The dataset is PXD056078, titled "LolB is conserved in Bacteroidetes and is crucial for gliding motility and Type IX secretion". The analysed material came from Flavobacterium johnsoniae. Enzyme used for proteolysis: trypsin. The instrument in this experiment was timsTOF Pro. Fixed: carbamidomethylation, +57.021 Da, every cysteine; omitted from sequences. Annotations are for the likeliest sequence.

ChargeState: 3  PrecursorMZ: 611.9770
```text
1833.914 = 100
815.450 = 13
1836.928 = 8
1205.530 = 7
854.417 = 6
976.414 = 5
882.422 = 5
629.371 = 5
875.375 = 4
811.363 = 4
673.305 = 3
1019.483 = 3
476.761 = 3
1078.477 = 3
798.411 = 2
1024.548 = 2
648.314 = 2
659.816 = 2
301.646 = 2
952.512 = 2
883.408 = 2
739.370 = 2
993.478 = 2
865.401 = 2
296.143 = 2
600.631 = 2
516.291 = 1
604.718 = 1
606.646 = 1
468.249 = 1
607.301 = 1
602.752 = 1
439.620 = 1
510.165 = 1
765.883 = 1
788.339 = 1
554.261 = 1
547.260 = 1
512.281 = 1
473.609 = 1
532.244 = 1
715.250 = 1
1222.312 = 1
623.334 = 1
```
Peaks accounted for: 516.291 [y_4]; 629.371 [y_5 +L]; 815.450 [y_6 +W]; 952.512 [y_7 +H]; 476.761 [y_7++]; 512.281 [y_8++ +A]; 765.883 [y_12++]; 547.260 [b_4]; 648.314 [b_5 +T]; 811.363 [b_6 +Y]; 882.422 [b_7 +A]; 1019.483 [b_8 +H]; 1205.530 [b_9 +W]; 659.816 [b_10++ +L]; 798.411 [y_6-NH3]; 468.249 [y_7-NH3++]; 865.401 [b_7-NH3]; 854.417 [a_7]; 1833.914 [parent]
Suggested sequence: RFENTYAHWLNNIR
How sure: 0.99
Modifications: none | Chemical formula: C83H120N26O22 | Calculated monoisotopic mass: 1832.9070 Da | Intensity explained: 76% | Backbone bonds with an ion: 8 of 13 | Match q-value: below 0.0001 | From protein: Valine--tRNA ligase (valS, A0A1M5NIA2) | Location: 385-398 | Protein's organism: Flavobacterium johnsoniae | Observed mass: 1832.909 Da